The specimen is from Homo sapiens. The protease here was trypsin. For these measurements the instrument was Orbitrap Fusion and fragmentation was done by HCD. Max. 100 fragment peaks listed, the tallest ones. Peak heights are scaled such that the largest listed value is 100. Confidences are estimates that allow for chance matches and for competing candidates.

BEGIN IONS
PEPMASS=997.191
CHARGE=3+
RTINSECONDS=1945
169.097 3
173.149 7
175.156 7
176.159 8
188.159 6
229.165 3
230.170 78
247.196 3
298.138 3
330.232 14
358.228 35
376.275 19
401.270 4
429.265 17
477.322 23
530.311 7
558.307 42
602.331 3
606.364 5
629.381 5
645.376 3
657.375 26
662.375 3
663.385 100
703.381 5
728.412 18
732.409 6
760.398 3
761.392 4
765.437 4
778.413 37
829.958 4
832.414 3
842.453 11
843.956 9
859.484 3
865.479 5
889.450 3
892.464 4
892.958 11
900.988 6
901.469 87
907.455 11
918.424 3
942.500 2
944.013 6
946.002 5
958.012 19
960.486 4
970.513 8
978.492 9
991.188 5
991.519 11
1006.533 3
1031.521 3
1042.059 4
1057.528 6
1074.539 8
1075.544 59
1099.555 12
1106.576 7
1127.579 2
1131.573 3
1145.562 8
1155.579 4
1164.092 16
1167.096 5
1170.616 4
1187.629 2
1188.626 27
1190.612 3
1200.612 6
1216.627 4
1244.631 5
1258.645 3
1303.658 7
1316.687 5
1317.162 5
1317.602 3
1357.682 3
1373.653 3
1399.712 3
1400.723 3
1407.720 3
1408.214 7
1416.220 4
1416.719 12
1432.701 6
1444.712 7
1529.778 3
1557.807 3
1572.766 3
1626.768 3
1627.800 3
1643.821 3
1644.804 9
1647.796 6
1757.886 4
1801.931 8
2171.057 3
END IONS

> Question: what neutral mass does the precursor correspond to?
2988.551 Da = 3 × (m/z − 1.00728).

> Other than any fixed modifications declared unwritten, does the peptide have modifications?
Yes, list a TMT 6/10/11-plex tag on the N-terminus, a TMT 6/10/11-plex tag on K10, deamidation on N17 and a TMT 6/10/11-plex tag on K21.

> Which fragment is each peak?
663.385 y4, 901.469 b12(2+), 230.170 cleaved tag, 1075.544 y8, 558.307 b3, 778.413 y5, 358.228 b1, 1188.626 y9, 657.375 b4, 477.322 y2, 958.012 b13(2+), 376.275 y1, 728.412 b5, 429.265 b2, 1164.092 b17(2+), 330.232 a1, 1099.555 b8, 892.958 b12-NH3(2+), 991.519 precursor-NH3(3+), 907.455 y6, 842.453 b6, 843.956 b11(2+), 978.492 y7, 970.513 b7, 1801.931 b12, 1106.576 b16(2+), 530.311 a3, 1303.658 y10, 1200.612 b9, 1057.528 y8-H2O, 1432.701 y11, 703.381 int TK[TMT6plex]ED, 946.002 y13(2+), 1167.096 y17(2+), 629.381 a4, 991.188 precursor-H2O(3+), 606.364 y3, 401.270 a2, 1155.579 b17-NH3(2+), 1216.627 y18(2+), 1170.616 y9-H2O, 892.464 b12-H2O(2+), 761.392 y5-NH3, 960.486 y7-H2O, 1042.059 b15(2+), 1006.533 b14(2+), 169.097 int PA, 1131.573 y16(2+), 760.398 y5-H2O, 298.138 int PAE, 645.376 y4-H2O, 602.331 int K[TMT6plex]ED, 889.450 y6-H2O

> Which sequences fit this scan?
[TMT6plex]-QAEVANQETK[TMT6plex]EDLPAEN[Deamidated]GETK[TMT6plex]
Conf.: secure, 99%

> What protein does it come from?
Non-histone chromosomal protein HMG-14 (HMGN1, P05114), residues 62 to 82.

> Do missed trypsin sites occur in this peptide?
n = 1; after K10.